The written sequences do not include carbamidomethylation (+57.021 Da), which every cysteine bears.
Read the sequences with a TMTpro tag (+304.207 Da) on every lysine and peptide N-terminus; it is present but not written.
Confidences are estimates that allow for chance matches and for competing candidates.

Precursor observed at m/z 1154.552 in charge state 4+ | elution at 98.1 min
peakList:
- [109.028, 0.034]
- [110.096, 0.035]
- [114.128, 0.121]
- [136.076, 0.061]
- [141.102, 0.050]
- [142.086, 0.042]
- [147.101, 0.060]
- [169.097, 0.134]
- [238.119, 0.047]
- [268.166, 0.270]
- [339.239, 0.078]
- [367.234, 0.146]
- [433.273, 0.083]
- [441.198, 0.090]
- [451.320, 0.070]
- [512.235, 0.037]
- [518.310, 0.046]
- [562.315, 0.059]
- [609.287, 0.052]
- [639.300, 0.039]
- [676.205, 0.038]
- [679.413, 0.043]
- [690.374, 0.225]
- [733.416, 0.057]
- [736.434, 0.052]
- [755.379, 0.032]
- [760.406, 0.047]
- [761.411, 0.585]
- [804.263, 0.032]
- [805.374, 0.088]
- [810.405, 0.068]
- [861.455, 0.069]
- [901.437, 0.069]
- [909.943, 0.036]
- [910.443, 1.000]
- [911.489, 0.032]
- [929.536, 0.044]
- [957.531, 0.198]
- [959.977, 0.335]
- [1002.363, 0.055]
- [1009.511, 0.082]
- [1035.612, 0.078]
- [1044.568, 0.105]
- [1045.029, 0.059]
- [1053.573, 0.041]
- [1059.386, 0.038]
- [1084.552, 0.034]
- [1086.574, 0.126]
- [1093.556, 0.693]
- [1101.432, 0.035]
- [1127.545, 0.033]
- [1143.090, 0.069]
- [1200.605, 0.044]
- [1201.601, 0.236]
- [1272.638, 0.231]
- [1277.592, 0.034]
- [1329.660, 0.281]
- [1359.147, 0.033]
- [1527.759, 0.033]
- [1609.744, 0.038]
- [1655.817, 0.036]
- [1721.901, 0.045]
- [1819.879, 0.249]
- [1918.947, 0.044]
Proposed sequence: QEQAPVEDAGPTGANEDDSDVPAVVPLSEY(ph)DAVEREK
Match probability: 85%
Could also be: QEQAPVEDAGPTGANEDDSDVPAVVPLS(ph)EYDAVEREK, 10%
Chemical formula: C181[13C]14H307N46[15N]4O76P; Bond coverage: 22 of 36; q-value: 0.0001; Species: Homo sapiens; Precursor neutral mass: 4614.179 Da; Residues whose order the peaks leave open: P5-V6, P11-T12, G13-A14, N15-E16, D17-S19, P26-L27, S28-D31, A32-E36
Peak identities, assuming the first: imm. Y (136.076) | internal AP-CO (141.102) | internal AP (169.097) | internal APV (268.166) | internal VPAV (367.234) | b(1)+ (433.273) | internal PVED (441.198) | y(1)+ (451.320) | internal PVEDA (512.235) | y(6)++ (518.310) | b(2)+ (562.315) | b(3)+ (690.374) | a(4)+ (733.416) | b(4)+ (761.411) | y(10)++ (805.374) | y(12)-H2O++ (901.437) | y(12)++ (910.443) | a(6)+ (929.536) | b(6)+ (957.531) | y(13)++ (959.977) | y(14)++ (1009.511) | y(6)+ (1035.612) | y(15)++ (1045.029) | y(16)-H2O++ (1084.552) | b(7)+ (1086.574) | y(16)++ (1093.556) | y(17)++ (1143.090) | y(18)++ (1200.605) | b(8)+ (1201.601) | b(9)+ (1272.638) | b(10)+ (1329.660) | y(21)++ (1359.147) | b(12)+ (1527.759) | y(10)+ (1609.744) | b(14)+ (1655.817) | y(12)+ (1819.879) | y(13)+ (1918.947)

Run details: The material is from Homo sapiens. Sample details: strain: Panc 04.03; material: pancreatic cancer cells. Enzyme: trypsin. MS instrument: Orbitrap Exploris 480 | fragmentation: HCD.